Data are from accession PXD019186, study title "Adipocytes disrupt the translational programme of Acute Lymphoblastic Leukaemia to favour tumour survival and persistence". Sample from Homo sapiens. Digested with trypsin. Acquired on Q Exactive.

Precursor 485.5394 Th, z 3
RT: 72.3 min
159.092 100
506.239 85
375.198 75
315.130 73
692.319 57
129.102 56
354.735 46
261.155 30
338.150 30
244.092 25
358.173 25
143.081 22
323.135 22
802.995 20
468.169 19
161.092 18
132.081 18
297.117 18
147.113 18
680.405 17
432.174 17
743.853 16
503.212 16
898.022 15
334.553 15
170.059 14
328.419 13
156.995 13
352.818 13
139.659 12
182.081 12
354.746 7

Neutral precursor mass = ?
It is 1453.596 Da, since (m/z − 1.00728) × 3 gives that value.

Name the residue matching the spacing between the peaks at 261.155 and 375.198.
Difference 114.043, in line with asparagine (N) (residue mass 114.043).

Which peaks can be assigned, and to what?
ion	m/z
y1-H2O	129.102
y1	147.113
immonium W	159.092
a2	161.092
internal NE	244.092
y2	261.155
internal NEA-H2O	297.117
internal NEA	315.130
y5-NH3^2	338.150
y3-NH3	358.173
y3	375.198
b4	432.174
b5	503.212
y4	506.239
y5	692.319

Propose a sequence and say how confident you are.
STNEAMEWMNNK (confident, 99%)

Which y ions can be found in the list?
y1, y2, y3, y4 and y5.

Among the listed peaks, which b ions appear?
b4 and b5.

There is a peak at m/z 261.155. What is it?
At m/z 261.155: y2, corresponding to the last 2 residues (NK), charge 1+.